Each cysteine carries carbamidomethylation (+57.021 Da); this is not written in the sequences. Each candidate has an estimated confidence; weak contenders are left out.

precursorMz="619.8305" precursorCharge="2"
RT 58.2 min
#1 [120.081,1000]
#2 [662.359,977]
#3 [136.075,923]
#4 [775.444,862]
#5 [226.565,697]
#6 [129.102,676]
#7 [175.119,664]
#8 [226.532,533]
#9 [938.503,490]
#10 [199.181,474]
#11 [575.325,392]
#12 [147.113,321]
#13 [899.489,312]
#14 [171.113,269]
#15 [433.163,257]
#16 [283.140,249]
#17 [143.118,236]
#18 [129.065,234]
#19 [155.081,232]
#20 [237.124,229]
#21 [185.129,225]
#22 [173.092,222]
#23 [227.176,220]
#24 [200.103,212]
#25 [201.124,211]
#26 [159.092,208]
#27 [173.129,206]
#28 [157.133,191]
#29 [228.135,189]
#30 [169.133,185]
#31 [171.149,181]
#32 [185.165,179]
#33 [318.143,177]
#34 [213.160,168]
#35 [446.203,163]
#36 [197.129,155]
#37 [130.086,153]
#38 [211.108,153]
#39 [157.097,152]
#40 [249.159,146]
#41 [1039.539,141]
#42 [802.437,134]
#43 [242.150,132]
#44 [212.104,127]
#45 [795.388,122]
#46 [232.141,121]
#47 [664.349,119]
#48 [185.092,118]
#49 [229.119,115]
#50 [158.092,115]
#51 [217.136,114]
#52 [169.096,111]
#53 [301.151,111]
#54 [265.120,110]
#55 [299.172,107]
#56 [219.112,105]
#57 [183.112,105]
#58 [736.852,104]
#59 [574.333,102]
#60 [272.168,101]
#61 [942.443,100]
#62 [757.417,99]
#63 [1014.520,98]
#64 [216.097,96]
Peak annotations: 175.12: y1 +R, 232.14: y2 +G, 575.33: y5 +PFV, 662.36: y6 +S, 775.44: y7 +I, 938.50: y8 +Y, 1039.54: y9 +T, 129.07: b2 +AG, 200.10: b3 +A, 301.15: b4 +T, 158.09: y1-NH3, 283.14: b4-H2O, 446.20: b5-H2O, 129.10: int(VG-CO), 155.08: int(AT-H2O), 157.10: int(VG), 173.09: int(AT), 173.13: int(IS-CO), 183.11: int(IS-H2O), 185.09: int(SP), 201.12: int(IS), 237.12: int(TY-CO), 265.12: int(TY), 120.08: imm. F, 136.08: imm. Y
Leading candidate: AGATYISPFVGR
Estimated confidence: 0.99
Theoretical neutral mass: 1237.6455 Da
Share of listed intensity explained: 54%
Observed mass: 1237.646 Da
Residues whose order the peaks leave open: A1-G2, P8-V10

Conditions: Experimental condition: material: tomb wall material. enzyme=trypsin. The instrument in this experiment was Orbitrap Exploris 480; ions were fragmented by HCD.